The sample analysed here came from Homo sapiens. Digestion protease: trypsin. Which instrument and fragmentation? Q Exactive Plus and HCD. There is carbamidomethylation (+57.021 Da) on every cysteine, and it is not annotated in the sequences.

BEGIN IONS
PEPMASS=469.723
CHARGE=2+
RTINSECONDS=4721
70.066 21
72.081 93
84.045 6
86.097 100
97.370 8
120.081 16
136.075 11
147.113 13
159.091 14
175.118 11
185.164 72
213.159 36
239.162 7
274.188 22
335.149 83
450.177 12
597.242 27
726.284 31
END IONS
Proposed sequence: VLEFN(+0.98)CR
Confidence: 0.99
PTMs: deamidation on N5 | Molecular formula: C40H63N11O13S | Calculated mass: 937.4328 Da | Intensity explained: 84% | Cleavages seen: 5 of 6 | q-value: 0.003 | From protein: Trifunctional purine biosynthetic protein adenosine-3 (GART, P22102) | Position in protein: 286-292 | Protein's organism: Homo sapiens | Neutral mass: 937.431 Da | Stretches of unproven order: V1-L2
Peak annotations: 72.081 is V immonium, 84.045 is E-H2O immonium, 86.097 is L/I immonium, 120.081 is F immonium, 175.118 is y1, 185.164 is a2, 213.159 is b2, 335.149 is y2, 450.177 is y3, 597.242 is y4, 726.284 is y5